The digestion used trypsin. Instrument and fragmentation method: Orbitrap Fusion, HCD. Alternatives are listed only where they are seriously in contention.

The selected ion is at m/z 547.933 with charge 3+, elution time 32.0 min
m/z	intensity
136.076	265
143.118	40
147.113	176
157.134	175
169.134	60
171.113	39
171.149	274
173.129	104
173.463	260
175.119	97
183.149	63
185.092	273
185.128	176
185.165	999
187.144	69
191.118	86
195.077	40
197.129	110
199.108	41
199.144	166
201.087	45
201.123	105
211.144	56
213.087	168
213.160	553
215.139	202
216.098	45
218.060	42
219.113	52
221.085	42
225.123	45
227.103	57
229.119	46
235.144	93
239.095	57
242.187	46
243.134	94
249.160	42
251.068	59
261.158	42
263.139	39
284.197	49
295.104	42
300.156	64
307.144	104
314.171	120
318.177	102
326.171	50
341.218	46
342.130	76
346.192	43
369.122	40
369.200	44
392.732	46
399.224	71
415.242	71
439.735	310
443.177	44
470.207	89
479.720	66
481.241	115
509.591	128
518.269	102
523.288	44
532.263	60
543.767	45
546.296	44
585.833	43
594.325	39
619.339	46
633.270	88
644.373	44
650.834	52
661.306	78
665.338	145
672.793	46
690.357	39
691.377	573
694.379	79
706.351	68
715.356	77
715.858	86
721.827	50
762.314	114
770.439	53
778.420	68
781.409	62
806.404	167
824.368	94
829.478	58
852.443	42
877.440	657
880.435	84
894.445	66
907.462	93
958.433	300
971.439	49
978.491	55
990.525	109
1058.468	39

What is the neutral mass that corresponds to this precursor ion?
From (m/z − 1.00728) × 3 we get 1640.777 Da.

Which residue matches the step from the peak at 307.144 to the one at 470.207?
Gap of 163.063 observed, consistent with residue mass 163.063 for tyrosine (Y).

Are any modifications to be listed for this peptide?
Yes, namely carbamidomethylation on C12.

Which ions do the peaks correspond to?
y1 +K 147.113 | y2 +C[+57.0215] 307.144 | y3 +Y 470.207 | y4 +Y 633.270 | y5 +E 762.314 | y7 +PV 958.433 | y7²⁺ 479.720 | y8²⁺ +K 543.767 | y10²⁺ +TL 650.834 | y11²⁺ +E 715.356 | y12³⁺ +P 509.591 | b2 +DP 213.087 | b3 +E 342.130 | b4 +T 443.177 | b7 +LKP 781.409 | y11-H2O²⁺ 706.351 | b2-H2O 195.077 | a2 185.092 | Imm-Y 136.076 | y11²⁺ iso1 715.858

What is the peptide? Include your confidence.
* DPETLKPVEYYC[+57.0215]K, probability 0.99
Probably co-isolated: VVVNGNSFYEYGHR [z=3] - y1 175.119 | b2 199.144 | y3 369.200 | y4 532.263 | y5 661.306 | y6 824.368 | y7 971.439 | y8 1058.468